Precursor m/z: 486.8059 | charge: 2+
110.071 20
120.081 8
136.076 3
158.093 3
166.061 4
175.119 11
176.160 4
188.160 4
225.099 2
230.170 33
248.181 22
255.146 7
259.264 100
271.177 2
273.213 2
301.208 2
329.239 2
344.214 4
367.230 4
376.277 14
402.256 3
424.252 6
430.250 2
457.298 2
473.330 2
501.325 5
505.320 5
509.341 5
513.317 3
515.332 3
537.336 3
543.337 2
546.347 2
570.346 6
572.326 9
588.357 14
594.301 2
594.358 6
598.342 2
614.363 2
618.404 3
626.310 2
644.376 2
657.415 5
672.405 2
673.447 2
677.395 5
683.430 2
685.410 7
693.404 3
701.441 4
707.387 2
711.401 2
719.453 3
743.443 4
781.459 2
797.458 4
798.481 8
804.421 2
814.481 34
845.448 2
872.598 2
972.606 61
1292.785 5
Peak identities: 972.606 (parent), 230.170 (whole tag), 175.119 (y(1)), 572.326 (b(4)), 685.410 (b(5)), 657.415 (a(5)), 158.093 (y(1)-NH3), 515.332 (y(5)), 644.376 (y(6)), 271.177 (y(2)-NH3), 329.239 (b(1))
Interpretation: (tmt)-VEGGIIR
Match probability: 90%
Elemental formula: C40[13C]4H78N11[15N]O12; Calculated mass: 971.5967 Da; Matched intensity: 27%; Bond coverage: 5 of 6; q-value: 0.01; Protein: Uncharacterized oxidoreductase YvrD (yvrD, O34782); Taxon: Bacillus subtilis

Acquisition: This one is from Bacillus subtilis PY79. Sample details: strain: PY79; material: mature spores; extract: high pH reversed-phase peptide fraction; fraction: 5. Cleaved with trypsin. Acquisition was done on Orbitrap Fusion.